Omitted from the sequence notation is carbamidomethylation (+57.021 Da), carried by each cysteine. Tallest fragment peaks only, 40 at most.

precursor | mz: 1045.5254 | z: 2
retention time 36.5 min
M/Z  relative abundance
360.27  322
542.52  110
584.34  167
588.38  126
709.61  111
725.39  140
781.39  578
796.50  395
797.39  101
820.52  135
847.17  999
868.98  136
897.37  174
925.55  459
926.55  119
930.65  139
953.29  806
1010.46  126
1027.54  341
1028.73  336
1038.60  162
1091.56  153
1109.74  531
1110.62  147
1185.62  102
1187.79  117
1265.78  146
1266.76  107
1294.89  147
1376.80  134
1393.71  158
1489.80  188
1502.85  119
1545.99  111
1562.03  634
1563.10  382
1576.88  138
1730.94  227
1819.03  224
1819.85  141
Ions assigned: y3 at 360.27; y5 at 588.38; y6 at 725.39; y7 at 796.50; y8 at 925.55; y9 at 1038.60; y10 at 1109.74; y12 at 1265.78; y13 at 1393.71; y15 at 1562.03; y15^2 at 781.39; y16^2 at 847.17; y18^2 at 953.29; y19^2 at 1010.46; b13 at 1294.89; b15 at 1502.85; b17 at 1730.94; y10-18 at 1091.56; y13-17 at 1376.80; y8 iso1 at 926.55; y10 iso1 at 1110.62; y12 iso1 at 1266.76; y15 iso1 at 1563.10
Likeliest peptide: ANPDMPAQGVAIEAHLDKGR
ID confidence: 0.99
Not ruled out: none found
Modifications: none | Formula: C88H144N28O29S | Intensity explained: 72% | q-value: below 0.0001 | Precursor neutral mass: 2089.036 Da | Residues the ladder does not order: P3-D4, P6-A7, G9-V10, L16-D17, K18-R20

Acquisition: Organism: Cutibacterium granulosum DSM 20700. Peptides were generated by digestion with trypsin. Fragmentation by CID; spectra measured on Orbitrap Fusion Lumos. The fragment scans are low resolution (about ±0.5 m/z).